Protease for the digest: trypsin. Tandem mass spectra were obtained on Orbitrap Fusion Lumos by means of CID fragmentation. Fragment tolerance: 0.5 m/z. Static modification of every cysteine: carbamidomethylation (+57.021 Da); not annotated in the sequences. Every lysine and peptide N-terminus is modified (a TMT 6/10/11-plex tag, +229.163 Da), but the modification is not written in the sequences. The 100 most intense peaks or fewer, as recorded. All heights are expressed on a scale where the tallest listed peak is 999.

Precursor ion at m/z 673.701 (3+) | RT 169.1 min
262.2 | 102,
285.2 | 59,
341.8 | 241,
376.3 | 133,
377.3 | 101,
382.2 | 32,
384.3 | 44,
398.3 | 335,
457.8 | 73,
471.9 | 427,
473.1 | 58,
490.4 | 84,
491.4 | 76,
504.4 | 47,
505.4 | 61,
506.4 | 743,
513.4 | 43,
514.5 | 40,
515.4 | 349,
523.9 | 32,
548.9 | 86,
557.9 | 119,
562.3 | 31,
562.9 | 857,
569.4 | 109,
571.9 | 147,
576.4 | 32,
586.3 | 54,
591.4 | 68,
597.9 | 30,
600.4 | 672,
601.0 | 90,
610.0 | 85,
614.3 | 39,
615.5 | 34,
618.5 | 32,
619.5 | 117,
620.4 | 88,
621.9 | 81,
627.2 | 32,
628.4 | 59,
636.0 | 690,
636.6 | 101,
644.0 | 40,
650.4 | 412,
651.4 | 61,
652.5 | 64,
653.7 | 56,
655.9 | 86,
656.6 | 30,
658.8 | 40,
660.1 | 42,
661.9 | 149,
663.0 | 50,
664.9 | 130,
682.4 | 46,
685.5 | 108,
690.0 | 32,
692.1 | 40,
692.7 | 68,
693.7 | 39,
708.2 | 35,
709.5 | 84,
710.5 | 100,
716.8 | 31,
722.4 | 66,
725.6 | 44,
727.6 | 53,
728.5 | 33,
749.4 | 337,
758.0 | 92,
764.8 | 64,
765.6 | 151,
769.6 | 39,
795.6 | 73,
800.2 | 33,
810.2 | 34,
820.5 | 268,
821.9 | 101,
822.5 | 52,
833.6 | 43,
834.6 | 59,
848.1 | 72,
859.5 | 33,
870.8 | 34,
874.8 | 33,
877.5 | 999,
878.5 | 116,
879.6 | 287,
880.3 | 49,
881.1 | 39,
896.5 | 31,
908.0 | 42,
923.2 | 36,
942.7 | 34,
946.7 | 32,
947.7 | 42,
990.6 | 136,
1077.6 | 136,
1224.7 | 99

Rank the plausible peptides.
TTHLLFSLGAVCLDSR
Match confidence: very high, 99%

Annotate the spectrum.
877.5 -> y8; 562.9 -> b8-H2O++; 636.0 -> b10++; 600.4 -> b9++; 471.9 -> b6++; 650.4 -> y5; 515.4 -> b7++; 749.4 -> y6; 398.3 -> b5++; 879.6 -> b14++; 820.5 -> y7; 341.8 -> b4++; 765.6 -> b12++; 571.9 -> b8++; 1077.6 -> y10; 990.6 -> y9; 878.5 -> y8 iso1; 569.4 -> b3; 685.5 -> b11++; 262.2 -> y2; 821.9 -> b13++; 1224.7 -> y11; 490.4 -> y4; 795.6 -> b5; 651.4 -> y5 iso1; 682.4 -> b4; 923.2 -> b15++; 942.7 -> b6

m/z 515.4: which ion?
m/z 515.4 is due to b7++, that is, the first 7 residues (TTHLLFS), charge 2+.

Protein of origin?
Zinc finger ZZ-type and EF-hand domain-containing protein 1 (ZZEF1, O43149), residues 2181 to 2196.